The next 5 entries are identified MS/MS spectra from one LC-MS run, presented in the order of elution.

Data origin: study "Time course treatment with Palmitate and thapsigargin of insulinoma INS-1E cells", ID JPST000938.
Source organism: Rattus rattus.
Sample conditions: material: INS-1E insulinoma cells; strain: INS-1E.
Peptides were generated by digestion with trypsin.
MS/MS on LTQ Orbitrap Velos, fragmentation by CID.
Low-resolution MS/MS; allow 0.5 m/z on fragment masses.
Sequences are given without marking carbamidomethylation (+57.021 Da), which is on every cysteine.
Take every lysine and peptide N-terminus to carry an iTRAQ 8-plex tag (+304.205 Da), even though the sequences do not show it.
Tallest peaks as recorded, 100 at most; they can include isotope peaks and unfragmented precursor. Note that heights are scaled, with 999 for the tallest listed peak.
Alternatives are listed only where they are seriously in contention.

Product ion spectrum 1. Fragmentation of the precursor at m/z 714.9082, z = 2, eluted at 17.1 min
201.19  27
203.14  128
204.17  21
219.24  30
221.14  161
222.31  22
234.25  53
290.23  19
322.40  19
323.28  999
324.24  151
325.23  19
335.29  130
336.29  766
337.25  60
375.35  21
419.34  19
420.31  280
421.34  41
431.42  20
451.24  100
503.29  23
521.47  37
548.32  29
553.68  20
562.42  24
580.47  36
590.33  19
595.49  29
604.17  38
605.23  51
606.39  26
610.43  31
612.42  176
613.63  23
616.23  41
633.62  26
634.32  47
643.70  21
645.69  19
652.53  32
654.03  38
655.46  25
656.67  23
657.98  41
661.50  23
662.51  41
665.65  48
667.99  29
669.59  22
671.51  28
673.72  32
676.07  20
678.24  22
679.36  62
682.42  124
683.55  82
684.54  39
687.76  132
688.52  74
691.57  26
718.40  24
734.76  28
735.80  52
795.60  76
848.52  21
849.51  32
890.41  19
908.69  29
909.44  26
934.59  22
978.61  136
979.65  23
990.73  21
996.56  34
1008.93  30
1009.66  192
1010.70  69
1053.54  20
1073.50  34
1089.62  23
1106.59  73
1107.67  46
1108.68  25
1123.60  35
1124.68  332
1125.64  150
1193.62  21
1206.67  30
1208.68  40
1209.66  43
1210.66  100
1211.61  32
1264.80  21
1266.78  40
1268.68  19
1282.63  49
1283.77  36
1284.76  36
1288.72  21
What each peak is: 451.24 is y1; 580.47 is y2; 795.60 is y4; 908.69 is y5; 1009.66 is y6; 420.31 is b1; 521.47 is b2; 634.32 is b3; 849.51 is b5; 978.61 is b6; 562.42 is y2-H2O; 503.29 is b2-H2O; 421.34 is b1 isotope; 979.65 is b6 isotope; 1010.70 is y6 isotope
Candidate: DTLTNEK
Estimated probability: 90%
Chemical formula: C47[13C]14H105N15[15N]2O21; Matched intensity: 17%; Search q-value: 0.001; Precursor neutral mass: 1427.802 Da; Order taken from the database: T4-N5

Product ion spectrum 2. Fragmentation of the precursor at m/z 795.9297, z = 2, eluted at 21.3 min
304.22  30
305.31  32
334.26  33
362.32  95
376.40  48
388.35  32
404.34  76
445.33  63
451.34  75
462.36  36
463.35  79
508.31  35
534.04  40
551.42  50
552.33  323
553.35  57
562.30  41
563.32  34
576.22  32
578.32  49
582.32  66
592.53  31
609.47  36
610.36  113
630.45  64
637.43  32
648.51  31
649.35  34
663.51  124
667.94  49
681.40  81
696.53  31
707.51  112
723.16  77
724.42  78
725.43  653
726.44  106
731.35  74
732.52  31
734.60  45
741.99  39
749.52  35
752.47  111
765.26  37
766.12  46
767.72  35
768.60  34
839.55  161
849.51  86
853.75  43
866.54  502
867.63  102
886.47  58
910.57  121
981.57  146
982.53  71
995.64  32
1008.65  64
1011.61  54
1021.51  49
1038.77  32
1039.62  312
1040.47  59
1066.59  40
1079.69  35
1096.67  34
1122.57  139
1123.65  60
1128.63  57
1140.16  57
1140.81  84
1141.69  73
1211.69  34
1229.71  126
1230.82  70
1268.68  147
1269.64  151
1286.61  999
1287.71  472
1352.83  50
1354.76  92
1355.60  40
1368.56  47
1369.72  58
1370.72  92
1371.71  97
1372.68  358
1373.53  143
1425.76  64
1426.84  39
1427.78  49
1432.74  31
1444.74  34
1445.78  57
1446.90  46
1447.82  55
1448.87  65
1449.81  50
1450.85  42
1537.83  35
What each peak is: 451.34 is y1; 552.33 is y2; 681.40 is y3; 752.47 is y4; 866.54 is y5; 981.57 is y6; 1128.63 is y7; 1229.71 is y8; 362.32 is b1; 463.35 is b2; 610.36 is b3; 725.43 is b4; 839.55 is b5; 910.57 is b6; 1039.62 is b7; 663.51 is y3-H2O; 849.51 is y5-NH3; 1211.69 is y8-H2O; 445.33 is b2-H2O; 707.51 is b4-H2O; 1021.51 is b7-H2O; 1122.57 is b8-H2O; 334.26 is a1; 582.32 is a3; 553.35 is y2 isotope; 726.44 is b4 isotope; 867.63 is y5 isotope; 982.53 is y6 isotope; 1040.47 is b7 isotope; 1230.82 is y8 isotope
Candidate: GTFDNAETK
Estimated probability: 99%
Chemical formula: C55[13C]14H111N17[15N]2O23; Matched intensity: 44%; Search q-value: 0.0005; Precursor neutral mass: 1589.845 Da; Order taken from the database: none

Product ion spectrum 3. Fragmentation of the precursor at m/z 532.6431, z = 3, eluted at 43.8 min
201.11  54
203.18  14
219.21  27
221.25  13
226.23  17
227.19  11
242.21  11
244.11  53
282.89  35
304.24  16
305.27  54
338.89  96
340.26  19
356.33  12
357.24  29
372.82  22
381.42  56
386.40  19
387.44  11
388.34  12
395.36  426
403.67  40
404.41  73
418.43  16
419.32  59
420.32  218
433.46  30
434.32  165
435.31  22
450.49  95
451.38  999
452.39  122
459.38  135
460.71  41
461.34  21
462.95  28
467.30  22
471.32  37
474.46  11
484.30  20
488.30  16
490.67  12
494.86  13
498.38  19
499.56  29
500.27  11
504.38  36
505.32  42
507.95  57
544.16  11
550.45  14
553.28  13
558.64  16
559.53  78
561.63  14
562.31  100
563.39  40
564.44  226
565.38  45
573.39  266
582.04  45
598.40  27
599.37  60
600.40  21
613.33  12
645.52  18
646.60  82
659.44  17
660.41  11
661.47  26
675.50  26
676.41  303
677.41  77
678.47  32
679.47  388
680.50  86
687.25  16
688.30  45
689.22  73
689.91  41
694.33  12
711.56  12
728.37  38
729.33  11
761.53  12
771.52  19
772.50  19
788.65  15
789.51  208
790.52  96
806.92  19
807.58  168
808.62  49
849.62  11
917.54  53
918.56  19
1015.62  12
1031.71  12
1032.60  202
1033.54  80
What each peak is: 451.38 is y1; 564.44 is y2; 679.47 is y3; 807.58 is y4; 404.41 is y4 2+; 582.04 is y7 2+; 434.32 is b1; 562.31 is b2; 676.41 is b3; 338.89 is b3 2+; 789.51 is b4; 395.36 is b4 2+; 917.54 is b5; 459.38 is b5 2+; 1032.60 is b6; 661.47 is y3-H2O; 450.49 is b5-H2O 2+; 435.31 is b1 isotope; 452.39 is y1 isotope; 563.39 is b2 isotope; 565.38 is y2 isotope; 677.41 is b3 isotope; 680.50 is y3 isotope; 790.52 is b4 isotope; 808.62 is y4 isotope; 918.56 is b5 isotope; 1033.54 is b6 isotope
Candidate: EQNLQDIK
Estimated probability: 99%
Chemical formula: C55[13C]14H118N18[15N]2O22; Matched intensity: 65%; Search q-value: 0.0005; Precursor neutral mass: 1594.907 Da; Order taken from the database: none

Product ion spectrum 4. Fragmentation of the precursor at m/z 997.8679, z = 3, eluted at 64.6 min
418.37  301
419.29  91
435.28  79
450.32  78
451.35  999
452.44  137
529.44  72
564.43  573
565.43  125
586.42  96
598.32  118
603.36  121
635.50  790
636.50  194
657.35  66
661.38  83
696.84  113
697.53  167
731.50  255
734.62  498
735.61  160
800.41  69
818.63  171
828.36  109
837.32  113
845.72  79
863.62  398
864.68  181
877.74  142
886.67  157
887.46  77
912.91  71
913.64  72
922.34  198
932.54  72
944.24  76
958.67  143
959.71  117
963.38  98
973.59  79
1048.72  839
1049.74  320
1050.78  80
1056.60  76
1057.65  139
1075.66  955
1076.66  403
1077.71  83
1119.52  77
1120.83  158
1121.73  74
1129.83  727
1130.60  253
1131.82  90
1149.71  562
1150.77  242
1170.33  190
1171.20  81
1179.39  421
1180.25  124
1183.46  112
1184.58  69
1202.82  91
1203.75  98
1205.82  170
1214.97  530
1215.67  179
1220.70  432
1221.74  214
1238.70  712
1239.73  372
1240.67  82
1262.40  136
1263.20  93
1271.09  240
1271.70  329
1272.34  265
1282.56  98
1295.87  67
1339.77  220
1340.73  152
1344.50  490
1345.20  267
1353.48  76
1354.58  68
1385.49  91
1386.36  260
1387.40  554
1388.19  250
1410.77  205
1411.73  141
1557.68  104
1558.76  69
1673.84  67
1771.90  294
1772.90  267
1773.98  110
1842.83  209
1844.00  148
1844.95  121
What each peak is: 451.35 is y1; 564.43 is y2; 635.50 is y3; 734.62 is y4; 863.62 is y5; 1048.72 is y7; 1149.71 is y8; 1220.70 is y9; 418.37 is b1; 603.36 is b3; 731.50 is b5; 1075.66 is b9; 1238.70 is b10; 1339.77 is b11; 1410.77 is b12; 1557.68 is b13; 1771.90 is b15; 886.67 is b15 2+; 1842.83 is b16; 922.34 is b16 2+; 1129.83 is b20 2+; 1179.39 is b21 2+; 1214.97 is b22 2+; 1271.09 is b23 2+; 845.72 is y5-H2O; 973.59 is y6-H2O; 1202.82 is y9-H2O; 1203.75 is y9-NH3; 586.42 is b3-NH3; 800.41 is b6-H2O; 1057.65 is b9-H2O; 912.91 is b16-H2O 2+; 1120.83 is b20-H2O 2+; 1170.33 is b21-H2O 2+; 1205.82 is b22-H2O 2+; 1262.40 is b23-H2O 2+; 818.63 is b6 or y13-NH3 2+; 877.74 is y14 2+ or b15-H2O 2+; 419.29 is b1 isotope; 452.44 is y1 isotope; 565.43 is y2 isotope; 636.50 is y3 isotope; 735.61 is y4 isotope; 864.68 is y5 isotope; 1049.74 is y7 isotope; 1076.66 is b9 isotope; 1150.77 is y8 isotope; 1221.74 is y9 isotope; 1239.73 is b10 isotope; 1340.73 is b11 isotope; 1411.73 is b12 isotope; 1558.76 is b13 isotope; 1772.90 is b15 isotope; 1844.00 is b16 isotope
Candidate: IGQGASGTVYTAM[+15.9949]DVATGQEVAIK
Estimated probability: 99%
Chemical formula: C115[13C]14H215N33[15N]2O43S; Matched intensity: 71%; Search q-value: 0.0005; Precursor neutral mass: 2990.582 Da; Order taken from the database: G2-Q3, G4-A5, S6-V9, D14-V15, G18-Q19

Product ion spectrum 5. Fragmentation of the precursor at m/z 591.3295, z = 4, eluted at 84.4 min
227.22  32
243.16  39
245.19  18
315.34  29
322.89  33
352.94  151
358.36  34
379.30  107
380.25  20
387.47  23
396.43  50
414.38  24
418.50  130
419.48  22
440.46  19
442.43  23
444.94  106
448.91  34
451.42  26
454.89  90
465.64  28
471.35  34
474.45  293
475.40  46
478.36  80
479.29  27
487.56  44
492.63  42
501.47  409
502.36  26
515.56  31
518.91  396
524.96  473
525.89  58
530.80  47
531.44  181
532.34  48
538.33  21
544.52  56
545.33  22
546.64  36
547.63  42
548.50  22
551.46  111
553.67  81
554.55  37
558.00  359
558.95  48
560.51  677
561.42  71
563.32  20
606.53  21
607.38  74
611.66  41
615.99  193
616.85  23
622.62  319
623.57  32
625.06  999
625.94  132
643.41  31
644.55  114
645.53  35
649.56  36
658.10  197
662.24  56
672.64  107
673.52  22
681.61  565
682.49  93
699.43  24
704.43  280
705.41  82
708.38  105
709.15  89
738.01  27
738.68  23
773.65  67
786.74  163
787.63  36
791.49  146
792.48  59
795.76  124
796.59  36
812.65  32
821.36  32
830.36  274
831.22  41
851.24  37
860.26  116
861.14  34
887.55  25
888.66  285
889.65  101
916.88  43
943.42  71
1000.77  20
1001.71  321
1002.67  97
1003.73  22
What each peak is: 379.30 is y3; 478.36 is y4; 607.38 is y5; 704.43 is y6; 352.94 is y6 2+; 791.49 is y7; 474.45 is y8 2+; 524.96 is y9 2+; 560.51 is y10 2+; 625.06 is y11 2+; 681.61 is y12 2+; 454.89 is y12 3+; 738.01 is y13 2+; 795.76 is y14 2+; 860.26 is y15 2+; 418.50 is b1; 531.44 is b2; 644.55 is b3; 773.65 is b4; 888.66 is b5; 1001.71 is b6; 501.47 is b6 2+; 558.00 is b7 2+; 622.62 is b8 2+; 658.10 is b9 2+; 708.38 is b10 2+; 786.74 is b11 2+; 830.36 is b12 2+; 551.46 is y10-H2O 2+; 615.99 is y11-H2O 2+; 672.64 is y12-H2O 2+; 380.25 is y3 isotope; 419.48 is b1 isotope; 479.29 is y4 isotope; 532.34 is b2 isotope; 645.53 is b3 isotope; 705.41 is y6 isotope; 792.48 is y7 isotope; 889.65 is b5 isotope; 1002.67 is b6 isotope
Candidate: IIIEDLLEATRSPEVGM[+15.9949]R
Estimated probability: 99%
Chemical formula: C95[13C]7H176N27[15N]O33S; Matched intensity: 74%; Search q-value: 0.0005; Precursor neutral mass: 2361.289 Da; Order taken from the database: G16-R18